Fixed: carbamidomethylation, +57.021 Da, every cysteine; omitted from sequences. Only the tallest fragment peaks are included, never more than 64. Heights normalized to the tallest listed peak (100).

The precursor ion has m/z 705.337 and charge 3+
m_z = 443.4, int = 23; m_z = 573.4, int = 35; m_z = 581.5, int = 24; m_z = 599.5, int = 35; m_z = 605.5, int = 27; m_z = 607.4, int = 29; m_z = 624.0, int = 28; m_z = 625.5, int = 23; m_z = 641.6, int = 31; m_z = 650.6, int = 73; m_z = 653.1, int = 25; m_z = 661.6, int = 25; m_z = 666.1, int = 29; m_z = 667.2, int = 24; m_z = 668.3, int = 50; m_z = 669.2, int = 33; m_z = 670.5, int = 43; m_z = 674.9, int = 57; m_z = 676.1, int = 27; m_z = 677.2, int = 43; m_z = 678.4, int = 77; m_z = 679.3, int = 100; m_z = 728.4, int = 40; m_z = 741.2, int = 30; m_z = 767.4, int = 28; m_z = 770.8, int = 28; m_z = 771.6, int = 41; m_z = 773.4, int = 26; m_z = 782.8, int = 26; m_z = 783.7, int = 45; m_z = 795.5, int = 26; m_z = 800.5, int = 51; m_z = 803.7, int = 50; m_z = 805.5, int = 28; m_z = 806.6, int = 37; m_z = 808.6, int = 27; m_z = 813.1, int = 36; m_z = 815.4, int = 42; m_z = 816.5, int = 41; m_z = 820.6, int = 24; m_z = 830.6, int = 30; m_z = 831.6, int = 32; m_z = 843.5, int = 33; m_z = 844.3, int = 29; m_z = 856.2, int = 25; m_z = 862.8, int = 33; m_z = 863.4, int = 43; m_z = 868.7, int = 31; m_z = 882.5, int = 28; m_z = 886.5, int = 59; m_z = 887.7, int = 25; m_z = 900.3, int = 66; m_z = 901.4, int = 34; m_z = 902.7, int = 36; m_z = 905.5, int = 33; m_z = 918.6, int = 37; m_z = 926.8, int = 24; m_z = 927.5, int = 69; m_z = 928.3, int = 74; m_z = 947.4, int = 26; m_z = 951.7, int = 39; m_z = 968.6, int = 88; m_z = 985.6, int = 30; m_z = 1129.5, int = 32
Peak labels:
* 581.5 = y5
* 728.4 = y6
* 843.5 = y7
* 900.3 = y8
* 1129.5 = y10
* 650.6 = y12²⁺
* 771.6 = y14²⁺
* 573.4 = b5
* 815.4 = b7
* 886.5 = b8
* 985.6 = b9
* 767.4 = b14²⁺
* 901.4 = y8 13C
Match: TTEQLIEAVNN[Deamidated]GDFEAYAK
Assignment confidence: likely
Next best: TTEQLIEAVN[Deamidated]NGDFEAYAK [long shot]
Positional isomers that this scan does not fully resolve.

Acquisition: The study covers Mus musculus and Rattus norvegicus. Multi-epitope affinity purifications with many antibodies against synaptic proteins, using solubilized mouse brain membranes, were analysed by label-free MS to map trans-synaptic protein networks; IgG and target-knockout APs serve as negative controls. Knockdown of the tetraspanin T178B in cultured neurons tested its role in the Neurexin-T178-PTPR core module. Conditions of this sample: material: brain membrane fraction; genotype: NRX3 knockout; treatment: affinity purification with anti-NRX3; method: Orbitrap Elite, CID top10. Proteins were cut into peptides with trypsin. Fragmentation was done with CID. Low-resolution MS/MS; allow 0.5 m/z on fragment masses.